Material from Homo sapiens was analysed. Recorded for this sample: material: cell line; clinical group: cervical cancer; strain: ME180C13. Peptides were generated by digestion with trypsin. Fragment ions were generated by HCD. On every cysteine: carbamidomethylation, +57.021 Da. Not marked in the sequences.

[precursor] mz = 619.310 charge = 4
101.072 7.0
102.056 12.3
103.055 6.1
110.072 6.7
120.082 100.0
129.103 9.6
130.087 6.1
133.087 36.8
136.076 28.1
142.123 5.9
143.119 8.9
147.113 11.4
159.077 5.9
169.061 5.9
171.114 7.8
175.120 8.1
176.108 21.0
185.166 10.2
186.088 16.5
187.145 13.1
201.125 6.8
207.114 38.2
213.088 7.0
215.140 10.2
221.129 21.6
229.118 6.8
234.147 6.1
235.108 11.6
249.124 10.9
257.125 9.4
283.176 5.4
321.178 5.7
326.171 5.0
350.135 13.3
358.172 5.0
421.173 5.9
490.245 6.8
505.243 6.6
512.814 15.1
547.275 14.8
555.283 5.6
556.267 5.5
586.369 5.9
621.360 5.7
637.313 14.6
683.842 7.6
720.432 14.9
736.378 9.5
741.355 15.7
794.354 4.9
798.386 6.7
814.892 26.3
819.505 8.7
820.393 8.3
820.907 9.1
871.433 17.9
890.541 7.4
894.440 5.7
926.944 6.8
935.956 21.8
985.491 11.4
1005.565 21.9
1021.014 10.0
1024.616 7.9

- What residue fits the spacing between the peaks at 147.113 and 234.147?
  The distance between the peaks is 87.034, which fits the residue mass of serine (S), 87.032.

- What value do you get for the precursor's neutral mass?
  2473.211 Da, calculated as (m/z − 1.00728) × 4.

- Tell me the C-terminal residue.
  K = lysine.

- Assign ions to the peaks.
  147.113: y1 +K, 234.147: y2 +S, 321.178: y3 +S, 555.283: y5 +YA, 683.842: y11^2+, 741.355: y12^2+ +D, 814.892: y13^2+ +F, 871.433: y14^2+ +L, 935.956: y15^2+ +E, 985.491: y16^2+ +V, 1021.014: y17^2+ +A, 249.124: b2 +FT, 505.243: b5 +GQA, 129.103: y1-H2O, 130.087: y1-NH3, 326.171: y6-NH3^2+, 926.944: y15-H2O^2+, 221.129: a2, 143.119: int(AV-CO), 159.077: int(TG), 171.114: int(AV), 186.088: int(GQ), 201.125: int(VE-CO), 207.114: int(YA-CO), 229.118: int(VE), 235.108: int(YA), 257.125: int(GQA), 358.172: int(TGQA), 101.072: immonium Q, 102.056: immonium E, 110.072: immonium H, 120.082: immonium F, 136.076: immonium Y

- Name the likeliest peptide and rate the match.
  FTGQAVELFDEEFRHLYASSK
ID confidence: 0.99

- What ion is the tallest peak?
  m/z 120.082 = immonium F; the immonium ion of phenylalanine.

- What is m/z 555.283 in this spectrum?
  The ion at m/z 555.283 is y5, corresponding to the last 5 residues (YASSK), charge 1+.

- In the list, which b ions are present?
  b2 and b5.